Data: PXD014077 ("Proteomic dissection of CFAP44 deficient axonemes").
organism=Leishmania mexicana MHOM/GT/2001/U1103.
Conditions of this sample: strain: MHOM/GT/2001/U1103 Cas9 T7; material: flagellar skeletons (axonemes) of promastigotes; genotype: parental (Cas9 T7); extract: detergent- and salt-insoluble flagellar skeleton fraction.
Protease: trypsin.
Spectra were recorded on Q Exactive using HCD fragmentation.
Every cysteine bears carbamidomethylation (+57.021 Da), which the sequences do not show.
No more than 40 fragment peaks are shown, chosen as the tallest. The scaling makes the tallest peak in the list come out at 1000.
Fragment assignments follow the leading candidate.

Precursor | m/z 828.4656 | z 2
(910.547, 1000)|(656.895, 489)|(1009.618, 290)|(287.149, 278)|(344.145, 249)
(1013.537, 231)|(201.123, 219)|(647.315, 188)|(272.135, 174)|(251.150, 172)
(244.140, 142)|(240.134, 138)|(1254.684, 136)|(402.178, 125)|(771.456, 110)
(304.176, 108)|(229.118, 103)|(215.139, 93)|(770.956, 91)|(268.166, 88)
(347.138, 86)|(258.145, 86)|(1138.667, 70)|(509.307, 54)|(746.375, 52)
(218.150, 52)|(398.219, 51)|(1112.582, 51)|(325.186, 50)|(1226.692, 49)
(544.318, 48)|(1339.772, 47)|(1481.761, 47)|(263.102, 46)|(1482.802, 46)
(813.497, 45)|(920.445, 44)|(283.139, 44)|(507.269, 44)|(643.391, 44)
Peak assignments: y5 = 544.318 | y6 = 643.391 | y8 = 813.497 | y9 = 910.547 | y10 = 1009.618 | y12++ = 656.895 | y14++ = 770.956 | b2 = 229.118 | b3 = 344.145 | b5 = 647.315 | b6 = 746.375 | b9 = 1013.537 | b9++ = 507.269 | b12 = 1254.684 | y2-NH3 = 272.135 | a2 = 201.123 | a12 = 1226.692 | internal-DF = 263.102 | internal-PGI = 268.166 | internal-FR = 304.176 | internal-PGIVAA = 509.307 | y14++ 13C = 771.456
Best candidate: DLDFRVPGIVAAINR, 0.99
PTMs: none | Share of listed intensity explained: 70% | Bonds covered: 9 of 14 | Source protein: CCR4-NOT transcription complex subunit 1 (LMXM_21_0800, E9AV48) | Residues: 748-762 | Taxon: Leishmania mexicana | Neutral mass: 1654.917 Da